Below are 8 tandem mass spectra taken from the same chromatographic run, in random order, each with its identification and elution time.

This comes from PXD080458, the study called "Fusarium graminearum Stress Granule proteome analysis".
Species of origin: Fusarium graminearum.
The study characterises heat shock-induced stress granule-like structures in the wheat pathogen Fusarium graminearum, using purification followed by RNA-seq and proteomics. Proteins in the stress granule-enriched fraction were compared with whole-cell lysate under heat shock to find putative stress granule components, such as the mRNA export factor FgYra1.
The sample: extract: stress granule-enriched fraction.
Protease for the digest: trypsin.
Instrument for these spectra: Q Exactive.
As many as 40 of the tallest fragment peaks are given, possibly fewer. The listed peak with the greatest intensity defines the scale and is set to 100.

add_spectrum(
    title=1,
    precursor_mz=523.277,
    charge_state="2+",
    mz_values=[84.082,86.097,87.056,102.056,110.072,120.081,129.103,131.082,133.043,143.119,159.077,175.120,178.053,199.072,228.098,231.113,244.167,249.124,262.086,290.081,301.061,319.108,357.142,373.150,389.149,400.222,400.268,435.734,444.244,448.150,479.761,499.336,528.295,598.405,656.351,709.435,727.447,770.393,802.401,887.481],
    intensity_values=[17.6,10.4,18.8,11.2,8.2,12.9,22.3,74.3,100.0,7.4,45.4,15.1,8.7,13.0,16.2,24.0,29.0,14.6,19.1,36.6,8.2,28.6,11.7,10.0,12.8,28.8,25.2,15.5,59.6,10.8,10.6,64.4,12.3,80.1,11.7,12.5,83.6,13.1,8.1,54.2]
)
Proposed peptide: SAC[+57.0215]EVVRPK
Confidence: near certain
Fragment matches: {"84.082": "immonium K-NH3", "102.056": "immonium E", "129.103": "y1-H2O", "131.082": "a2", "133.043": "immonium C(cam)", "159.077": "b2", "244.167": "y2", "262.086": "int. C[+57.0215]E-CO", "290.081": "int. C[+57.0215]E", "319.108": "b3", "389.149": "int. C[+57.0215]EV", "400.268": "y3", "435.734": "y7-NH3²⁺", "444.244": "y7²⁺", "448.150": "b4", "479.761": "y8²⁺", "499.336": "y4", "598.405": "y5", "709.435": "y6-H2O", "727.447": "y6", "887.481": "y7"}
Recorded at 13.6 min

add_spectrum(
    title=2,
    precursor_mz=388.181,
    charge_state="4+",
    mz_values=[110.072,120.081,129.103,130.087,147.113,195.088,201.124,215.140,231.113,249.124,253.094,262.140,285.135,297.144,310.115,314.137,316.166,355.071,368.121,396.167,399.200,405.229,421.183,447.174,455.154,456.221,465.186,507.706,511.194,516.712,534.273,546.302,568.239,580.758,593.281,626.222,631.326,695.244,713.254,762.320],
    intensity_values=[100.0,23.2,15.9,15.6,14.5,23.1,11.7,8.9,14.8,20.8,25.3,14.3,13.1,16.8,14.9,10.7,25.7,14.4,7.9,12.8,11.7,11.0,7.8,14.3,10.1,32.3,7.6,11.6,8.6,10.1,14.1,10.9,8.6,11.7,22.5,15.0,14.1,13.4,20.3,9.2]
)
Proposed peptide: IEFHDDSIHGHDK
Confidence: near certain
Fragment matches: {"110.072": "immonium H", "120.081": "immonium F", "129.103": "y1-H2O", "130.087": "y1-NH3", "147.113": "y1", "195.088": "int. HG", "201.124": "int. SI", "215.140": "a2", "253.094": "int. HD", "262.140": "y2", "285.135": "int. FH", "297.144": "y5²⁺", "310.115": "int. GHD", "368.121": "int. HDD", "399.200": "y3", "447.174": "int. HGHD", "455.154": "int. HDDS", "456.221": "y4", "580.758": "y10²⁺", "593.281": "y5"}
Recorded at 18.8 min

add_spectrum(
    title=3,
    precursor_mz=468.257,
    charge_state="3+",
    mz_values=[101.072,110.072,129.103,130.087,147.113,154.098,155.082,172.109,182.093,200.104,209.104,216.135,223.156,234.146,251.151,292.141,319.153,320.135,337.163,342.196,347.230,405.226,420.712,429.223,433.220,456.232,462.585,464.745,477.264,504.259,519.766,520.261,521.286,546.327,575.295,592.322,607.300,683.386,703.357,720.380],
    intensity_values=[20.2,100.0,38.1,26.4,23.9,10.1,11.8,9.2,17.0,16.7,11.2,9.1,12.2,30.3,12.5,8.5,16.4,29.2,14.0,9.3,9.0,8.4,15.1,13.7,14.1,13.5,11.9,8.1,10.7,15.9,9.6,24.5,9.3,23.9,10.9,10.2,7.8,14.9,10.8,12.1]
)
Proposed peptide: QAHLAAQHAQISK
Confidence: near certain
Fragment matches: {"101.072": "a1", "110.072": "immonium H", "129.103": "y1-H2O", "130.087": "y1-NH3", "147.113": "y1", "172.109": "a2", "182.093": "b2-H2O", "200.104": "b2", "209.104": "int. AH", "216.135": "y2-H2O", "223.156": "int. HL-CO", "234.146": "y2", "251.151": "int. HL", "319.153": "b3-H2O", "320.135": "b3-NH3", "337.163": "b3", "342.196": "y6²⁺", "347.230": "y3", "420.712": "b8-NH3²⁺", "429.223": "b8²⁺", "433.220": "b4-NH3", "456.232": "b9-NH3²⁺", "462.585": "precursor-NH3³⁺", "464.745": "b9²⁺", "477.264": "y9²⁺", "504.259": "b5-NH3", "519.766": "b10-H2O²⁺", "520.261": "b10-NH3²⁺", "521.286": "b5", "546.327": "y5", "575.295": "b6-NH3", "592.322": "b6", "683.386": "y6", "703.357": "b7-NH3", "720.380": "b7"}
Recorded at 13.5 min

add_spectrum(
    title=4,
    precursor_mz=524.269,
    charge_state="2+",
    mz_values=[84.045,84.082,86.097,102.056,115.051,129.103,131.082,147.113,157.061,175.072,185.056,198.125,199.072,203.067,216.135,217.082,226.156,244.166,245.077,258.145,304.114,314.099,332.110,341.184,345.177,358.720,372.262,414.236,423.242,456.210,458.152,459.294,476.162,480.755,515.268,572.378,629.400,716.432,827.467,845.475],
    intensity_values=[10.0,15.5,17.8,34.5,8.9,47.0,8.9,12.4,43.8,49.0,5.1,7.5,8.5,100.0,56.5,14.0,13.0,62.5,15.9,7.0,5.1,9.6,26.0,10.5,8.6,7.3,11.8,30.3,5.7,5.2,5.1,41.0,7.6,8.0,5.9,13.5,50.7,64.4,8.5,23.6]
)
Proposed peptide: SDESGISKPK
Confidence: near certain
Fragment matches: {"84.045": "immonium E-H2O", "84.082": "immonium K-NH3", "86.097": "immonium L/I", "102.056": "immonium E", "129.103": "y1-H2O", "147.113": "y1", "175.072": "a2", "185.056": "b2-H2O", "198.125": "int. SK-H2O", "199.072": "int. ES-H2O", "203.067": "b2", "216.135": "int. SK", "217.082": "int. ES", "226.156": "y2-H2O", "244.166": "y2", "245.077": "int. DE", "258.145": "int. SGI", "304.114": "a3", "314.099": "b3-H2O", "332.110": "b3", "345.177": "int. SGIS", "358.720": "y7²⁺", "372.262": "y3", "414.236": "y8-H2O²⁺", "423.242": "y8²⁺", "458.152": "b5-H2O", "459.294": "y4", "476.162": "b5", "480.755": "y9²⁺", "515.268": "precursor-H2O²⁺", "572.378": "y5", "629.400": "y6", "716.432": "y7", "827.467": "y8-H2O", "845.475": "y8"}
Recorded at 10.7 min

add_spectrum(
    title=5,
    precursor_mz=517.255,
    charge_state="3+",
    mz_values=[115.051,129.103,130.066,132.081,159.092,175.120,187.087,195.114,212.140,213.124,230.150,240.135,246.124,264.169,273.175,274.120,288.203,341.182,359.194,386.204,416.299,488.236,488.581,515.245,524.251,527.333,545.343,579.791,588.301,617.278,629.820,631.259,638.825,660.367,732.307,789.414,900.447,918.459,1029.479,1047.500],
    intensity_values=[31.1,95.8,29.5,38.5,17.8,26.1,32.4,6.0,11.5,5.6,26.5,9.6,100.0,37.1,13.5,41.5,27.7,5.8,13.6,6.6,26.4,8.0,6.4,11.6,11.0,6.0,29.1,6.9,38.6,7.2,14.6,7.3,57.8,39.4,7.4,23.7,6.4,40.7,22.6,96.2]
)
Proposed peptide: SWTKEEEDEKLR
Confidence: near certain
Fragment matches: {"159.092": "immonium W", "175.120": "y1", "212.140": "int. TK-H2O", "230.150": "int. TK", "246.124": "a2", "264.169": "y4-H2O²⁺", "273.175": "y4²⁺", "274.120": "b2", "288.203": "y2", "341.182": "int. TKE-H2O", "359.194": "int. TKE", "386.204": "y6-H2O²⁺", "416.299": "y3", "488.236": "int. TKEE", "515.245": "y8-H2O²⁺", "524.251": "y8²⁺", "527.333": "y4-H2O", "545.343": "y4", "579.791": "y9-NH3²⁺", "588.301": "y9²⁺", "629.820": "y10-H2O²⁺", "638.825": "y10²⁺", "660.367": "y5", "789.414": "y6", "900.447": "y7-H2O", "918.459": "y7", "1029.479": "y8-H2O", "1047.500": "y8"}
Recorded at 20.2 min

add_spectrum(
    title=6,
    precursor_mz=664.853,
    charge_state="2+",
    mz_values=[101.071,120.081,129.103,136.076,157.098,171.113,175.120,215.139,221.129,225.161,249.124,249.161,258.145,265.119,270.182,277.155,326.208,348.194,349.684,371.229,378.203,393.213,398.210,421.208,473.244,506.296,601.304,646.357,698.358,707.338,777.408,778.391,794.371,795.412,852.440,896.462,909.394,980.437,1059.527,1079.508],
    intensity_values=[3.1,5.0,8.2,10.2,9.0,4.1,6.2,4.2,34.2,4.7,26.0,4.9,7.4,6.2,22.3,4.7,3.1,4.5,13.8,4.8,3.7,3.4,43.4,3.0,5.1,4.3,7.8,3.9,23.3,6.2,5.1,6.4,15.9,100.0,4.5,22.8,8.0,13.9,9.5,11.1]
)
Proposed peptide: GVLYTPPGAPNSR
Confidence: near certain
Fragment matches: {"129.103": "a2", "136.076": "immonium Y", "157.098": "b2", "175.120": "y1", "249.161": "int. LY-CO", "265.119": "int. YT", "270.182": "b3", "277.155": "int. LY", "349.684": "y7²⁺", "378.203": "int. LYT", "398.210": "y8²⁺", "473.244": "y4", "601.304": "y6", "698.358": "y7", "777.408": "y8-H2O", "778.391": "y8-NH3", "795.412": "y8", "896.462": "y9", "1059.527": "y10"}
Recorded at 32.8 min

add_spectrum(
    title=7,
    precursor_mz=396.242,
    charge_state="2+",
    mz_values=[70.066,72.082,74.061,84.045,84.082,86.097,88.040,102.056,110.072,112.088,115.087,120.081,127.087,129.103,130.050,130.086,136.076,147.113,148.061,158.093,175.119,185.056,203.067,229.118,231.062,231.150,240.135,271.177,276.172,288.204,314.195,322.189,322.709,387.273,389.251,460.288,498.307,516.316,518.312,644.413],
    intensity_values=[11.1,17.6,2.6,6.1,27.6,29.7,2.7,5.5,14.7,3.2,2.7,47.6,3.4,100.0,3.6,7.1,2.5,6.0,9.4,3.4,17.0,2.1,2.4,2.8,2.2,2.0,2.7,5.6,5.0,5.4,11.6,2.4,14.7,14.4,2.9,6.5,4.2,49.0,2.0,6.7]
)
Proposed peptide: ASVFVLR
Confidence: very likely
Fragment matches: {"72.082": "immonium V", "86.097": "immonium L/I", "112.088": "immonium R-NH3", "120.081": "immonium F", "158.093": "y1-NH3", "175.119": "y1", "240.135": "b3-H2O", "271.177": "y2-NH3", "288.204": "y2", "387.273": "y3"}
Recorded at 19.7 min

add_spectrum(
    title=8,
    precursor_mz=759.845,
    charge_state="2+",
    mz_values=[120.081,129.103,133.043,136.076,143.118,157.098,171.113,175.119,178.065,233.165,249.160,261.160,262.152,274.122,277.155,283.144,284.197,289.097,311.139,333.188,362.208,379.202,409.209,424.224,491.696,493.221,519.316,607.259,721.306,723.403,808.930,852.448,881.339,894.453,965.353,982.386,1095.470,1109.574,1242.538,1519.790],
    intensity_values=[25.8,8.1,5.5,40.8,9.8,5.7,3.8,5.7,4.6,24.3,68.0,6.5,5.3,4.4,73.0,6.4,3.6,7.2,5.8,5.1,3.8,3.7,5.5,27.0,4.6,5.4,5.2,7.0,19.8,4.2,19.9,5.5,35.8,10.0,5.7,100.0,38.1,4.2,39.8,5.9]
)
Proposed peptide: LYFITC[+57.0215]NNC[+57.0215]ASR
Confidence: near certain
Fragment matches: {"120.081": "immonium F", "133.043": "immonium C(cam)", "136.076": "immonium Y", "175.119": "y1", "233.165": "int. FI-CO", "249.160": "a2", "261.160": "int. FI", "262.152": "y2", "277.155": "b2", "283.144": "int. YF-CO", "311.139": "int. YF", "333.188": "y3", "362.208": "int. FIT", "424.224": "b3", "491.696": "y8²⁺", "493.221": "y4", "607.259": "y5", "721.306": "y6", "881.339": "y7", "965.353": "y8-NH3", "982.386": "y8", "1095.470": "y9", "1242.538": "y10"}
Recorded at 40.3 min